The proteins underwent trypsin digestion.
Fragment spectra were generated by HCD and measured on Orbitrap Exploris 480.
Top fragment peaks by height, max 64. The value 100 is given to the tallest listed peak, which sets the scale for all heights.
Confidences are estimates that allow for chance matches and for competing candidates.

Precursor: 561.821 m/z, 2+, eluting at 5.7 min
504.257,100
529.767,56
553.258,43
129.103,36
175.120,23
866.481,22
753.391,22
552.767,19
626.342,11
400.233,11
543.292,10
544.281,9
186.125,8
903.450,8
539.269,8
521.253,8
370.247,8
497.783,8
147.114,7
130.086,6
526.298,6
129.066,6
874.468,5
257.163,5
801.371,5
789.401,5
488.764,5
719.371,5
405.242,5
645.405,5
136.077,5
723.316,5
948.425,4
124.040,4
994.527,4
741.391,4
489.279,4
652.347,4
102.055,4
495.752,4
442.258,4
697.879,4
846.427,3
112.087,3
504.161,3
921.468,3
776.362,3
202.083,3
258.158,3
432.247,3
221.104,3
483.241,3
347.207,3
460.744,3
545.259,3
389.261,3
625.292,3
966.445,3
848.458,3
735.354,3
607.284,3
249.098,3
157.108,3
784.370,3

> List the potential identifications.
AGKITYRADK (confidence 99%)

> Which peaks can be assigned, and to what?
y1-H2O	129.103
y7	866.481
y6	753.391
b4	370.247
y8^2+	497.783
y1	147.114
y1-NH3	130.086
y9^2+	526.298
b2	129.066
b3	257.163
b9^2+	488.764
Imm-Y	136.077
y4	489.279
y5	652.347
Imm-R-NH3	112.087
y7-H2O	848.458

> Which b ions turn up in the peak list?
b2, b3, b4 and b9.